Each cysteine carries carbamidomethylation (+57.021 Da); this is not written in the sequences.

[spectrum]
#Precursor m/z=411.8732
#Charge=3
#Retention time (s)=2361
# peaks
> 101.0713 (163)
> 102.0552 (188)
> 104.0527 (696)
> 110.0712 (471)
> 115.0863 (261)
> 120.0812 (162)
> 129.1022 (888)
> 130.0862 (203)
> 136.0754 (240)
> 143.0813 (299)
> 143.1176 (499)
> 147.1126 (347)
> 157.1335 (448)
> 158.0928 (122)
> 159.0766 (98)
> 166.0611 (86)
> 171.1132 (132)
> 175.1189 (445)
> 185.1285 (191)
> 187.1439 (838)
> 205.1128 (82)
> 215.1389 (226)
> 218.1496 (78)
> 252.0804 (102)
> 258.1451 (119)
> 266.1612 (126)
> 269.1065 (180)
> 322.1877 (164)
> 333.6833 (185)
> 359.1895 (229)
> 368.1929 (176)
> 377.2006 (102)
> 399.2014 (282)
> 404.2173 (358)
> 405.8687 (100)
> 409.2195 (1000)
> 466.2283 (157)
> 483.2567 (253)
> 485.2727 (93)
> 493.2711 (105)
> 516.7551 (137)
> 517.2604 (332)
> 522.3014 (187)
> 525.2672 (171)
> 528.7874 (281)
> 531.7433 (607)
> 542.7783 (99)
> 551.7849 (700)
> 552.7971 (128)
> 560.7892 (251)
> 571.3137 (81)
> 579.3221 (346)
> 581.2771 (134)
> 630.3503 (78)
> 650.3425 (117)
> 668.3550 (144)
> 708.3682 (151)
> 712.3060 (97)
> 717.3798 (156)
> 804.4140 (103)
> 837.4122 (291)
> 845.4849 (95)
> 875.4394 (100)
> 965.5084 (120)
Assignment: MHKEEGLSFR, near certain
Monoisotopic mass: 1232.5972 Da
Precursor mass error: +0.5 ppm
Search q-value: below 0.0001
Neutral mass: 1232.598 Da
Order taken from the database: none
Peak annotations: 175.1189 y1, 322.1877 y2, 409.2195 y3, 205.1128 y3++, 522.3014 y4, 579.3221 y5, 708.3682 y6, 837.4122 y7, 965.5084 y8, 483.2567 y8++, 551.7849 y9++, 368.1929 y9+++, 269.1065 b2, 712.3060 b6, 158.0928 y1-NH3, 542.7783 y9-H2O++, 405.8687 precursor-H2O+++, 258.1451 int. GLS, 102.0552 Imm-E, 104.0527 Imm-M, 110.0712 Imm-H, 120.0812 Imm-F

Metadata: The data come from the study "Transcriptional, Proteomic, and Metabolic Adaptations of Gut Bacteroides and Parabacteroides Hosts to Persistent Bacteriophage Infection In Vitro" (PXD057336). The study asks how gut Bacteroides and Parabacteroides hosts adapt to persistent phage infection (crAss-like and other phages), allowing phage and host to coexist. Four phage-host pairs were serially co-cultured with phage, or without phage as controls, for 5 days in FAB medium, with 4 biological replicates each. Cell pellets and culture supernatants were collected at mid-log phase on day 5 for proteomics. Protease for the digest: trypsin. Setup: Orbitrap Exploris 480, HCD.